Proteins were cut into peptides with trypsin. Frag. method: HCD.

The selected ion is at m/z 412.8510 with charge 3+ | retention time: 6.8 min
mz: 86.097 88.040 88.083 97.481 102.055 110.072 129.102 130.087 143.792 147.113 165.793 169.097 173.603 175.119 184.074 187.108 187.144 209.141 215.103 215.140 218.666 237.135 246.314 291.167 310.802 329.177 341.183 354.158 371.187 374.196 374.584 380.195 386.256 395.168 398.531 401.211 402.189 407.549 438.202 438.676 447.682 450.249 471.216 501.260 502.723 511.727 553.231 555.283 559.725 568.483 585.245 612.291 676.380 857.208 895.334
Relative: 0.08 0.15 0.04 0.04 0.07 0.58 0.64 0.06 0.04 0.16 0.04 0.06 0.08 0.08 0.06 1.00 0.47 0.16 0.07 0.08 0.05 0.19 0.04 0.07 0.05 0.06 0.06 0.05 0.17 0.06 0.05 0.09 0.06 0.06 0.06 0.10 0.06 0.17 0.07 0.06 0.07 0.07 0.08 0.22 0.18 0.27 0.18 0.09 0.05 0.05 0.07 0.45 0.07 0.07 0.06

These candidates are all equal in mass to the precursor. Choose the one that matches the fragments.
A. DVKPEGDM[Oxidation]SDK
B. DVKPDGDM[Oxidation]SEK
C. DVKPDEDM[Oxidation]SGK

Choice C (DVKPDEDM[Oxidation]SGK). Count of matched b and y ions: 4 for A, 6 for B and 8 for C.

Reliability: very strong
Peak assignments: 88.040 a1, 102.055 imm(E), 129.102 y1-H2O, 130.087 y1-NH3, 147.113 y1, 187.108 a2, 215.103 b2, 291.167 y3, 341.183 internal-KPD, 438.202 y4, 438.676 y8-H2O++, 447.682 y8++, 502.723 y9-H2O++, 511.727 y9++, 553.231 y5, 555.283 b5